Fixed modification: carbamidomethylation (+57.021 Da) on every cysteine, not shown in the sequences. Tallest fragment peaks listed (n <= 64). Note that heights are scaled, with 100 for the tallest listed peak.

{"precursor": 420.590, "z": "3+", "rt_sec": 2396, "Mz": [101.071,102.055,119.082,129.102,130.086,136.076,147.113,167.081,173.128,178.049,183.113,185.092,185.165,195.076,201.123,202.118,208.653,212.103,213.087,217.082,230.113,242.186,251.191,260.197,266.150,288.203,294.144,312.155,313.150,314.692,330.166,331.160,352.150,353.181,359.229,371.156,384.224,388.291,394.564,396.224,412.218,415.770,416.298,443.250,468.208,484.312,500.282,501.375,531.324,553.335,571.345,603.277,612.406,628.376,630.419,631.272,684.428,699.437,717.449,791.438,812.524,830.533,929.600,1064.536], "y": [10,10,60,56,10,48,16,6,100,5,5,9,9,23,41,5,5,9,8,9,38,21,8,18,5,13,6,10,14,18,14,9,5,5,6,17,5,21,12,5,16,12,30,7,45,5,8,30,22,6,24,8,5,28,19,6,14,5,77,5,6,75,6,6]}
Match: TQTVLSELKLK, 99%
Share of listed intensity explained: 49%
Bond coverage: 9 of 10
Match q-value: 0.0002
From protein: Sarcolemmal membrane-associated protein (SLMAP, Q14BN4)
Location: 757-767
Taxon: Homo sapiens
Measured neutral mass: 1258.748 Da
Annotation: 147.113 [y1], 260.197 [y2], 388.291 [y3], 501.375 [y4], 251.191 [y4^2+], 630.419 [y5], 717.449 [y6], 359.229 [y6^2+], 830.533 [y7], 415.770 [y7^2+], 929.600 [y8], 230.113 [b2], 331.160 [b3], 129.102 [y1-18], 130.086 [y1-17], 242.186 [y2-18], 612.406 [y5-18], 699.437 [y6-18], 812.524 [y7-18], 571.345 [y10-17^2+], 212.103 [b2-18], 213.087 [b2-17], 313.150 [b3-18], 412.218 [b4-18], 202.118 [a2], 312.155 [internal LSE-18], 330.166 [internal LSE], 443.250 [internal LSEL], 484.312 [internal ELKL], 101.071 [immonium Q], 102.055 [immonium E]

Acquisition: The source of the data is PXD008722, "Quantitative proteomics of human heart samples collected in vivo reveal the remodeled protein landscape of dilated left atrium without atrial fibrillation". Sample from Homo sapiens. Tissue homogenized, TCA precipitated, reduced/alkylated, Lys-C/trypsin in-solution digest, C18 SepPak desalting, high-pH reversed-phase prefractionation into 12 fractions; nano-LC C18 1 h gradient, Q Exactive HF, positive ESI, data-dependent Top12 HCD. Experimental condition: material: right atrium biopsy; clinical group: mitral valve regurgitation; fraction: 1. The digestion used trypsin. Tandem mass spectra were obtained by HCD.